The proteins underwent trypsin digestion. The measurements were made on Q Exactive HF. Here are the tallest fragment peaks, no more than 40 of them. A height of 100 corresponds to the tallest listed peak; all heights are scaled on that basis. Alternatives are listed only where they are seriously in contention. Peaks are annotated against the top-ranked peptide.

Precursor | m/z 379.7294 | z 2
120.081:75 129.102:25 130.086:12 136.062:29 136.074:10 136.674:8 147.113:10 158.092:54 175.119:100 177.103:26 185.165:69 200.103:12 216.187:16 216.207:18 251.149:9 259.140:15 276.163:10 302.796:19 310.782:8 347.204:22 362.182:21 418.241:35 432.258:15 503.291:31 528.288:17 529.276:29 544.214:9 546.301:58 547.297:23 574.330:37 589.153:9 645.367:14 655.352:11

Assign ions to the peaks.
y1 (175.119), a2 (185.165), y5 (546.301), y1-NH3 (158.092), y4 (418.241), y5-NH3 (529.276), y3 (347.204), y5-H2O (528.288), y2-NH3 (259.140), y6 (645.367), internal QA (200.103), y2 (276.163)

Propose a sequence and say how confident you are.
LVQAATR
Assignment confidence: confident

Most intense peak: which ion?
It is y1 at m/z 175.119: the last residue (R), charge 1+.